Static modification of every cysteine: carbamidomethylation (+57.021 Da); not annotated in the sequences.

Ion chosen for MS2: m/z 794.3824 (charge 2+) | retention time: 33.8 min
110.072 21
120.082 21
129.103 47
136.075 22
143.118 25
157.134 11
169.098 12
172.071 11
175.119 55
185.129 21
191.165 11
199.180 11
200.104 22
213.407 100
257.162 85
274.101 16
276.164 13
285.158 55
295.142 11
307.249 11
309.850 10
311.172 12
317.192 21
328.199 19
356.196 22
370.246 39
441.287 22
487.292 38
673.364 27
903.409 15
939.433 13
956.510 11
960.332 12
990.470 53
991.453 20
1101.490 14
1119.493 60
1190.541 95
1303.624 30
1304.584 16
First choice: GGGILAESDDADAVAAR
Reliability: 0.99
Elemental formula: C64H106N20O27 | Theoretical neutral mass: 1586.7536 Da | Precursor error: -2.1 ppm | Share of listed intensity explained: 45% | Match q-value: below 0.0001 | Taxon: Mycobacterium tuberculosis
Peak labels:
ion	m/z
y(12)	1190.541
a(4)	257.162
y(11)	1119.493
y(1)	175.119
b(4)	285.158
y(5)	487.292
y(13)	1303.624
y(7)	673.364
y(3)	317.192
y(9)	903.409
b(12)	1101.490
b(3)	172.071

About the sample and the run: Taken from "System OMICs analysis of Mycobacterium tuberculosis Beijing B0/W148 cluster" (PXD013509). Source species: Mycobacterium tuberculosis. The sample: material: cells; medium: Middlebrook 7H9 with OADC; extract: whole-cell lysate, in-gel trypsin digest. Enzymatic digestion was performed using trypsin. MS instrument: Q Exactive.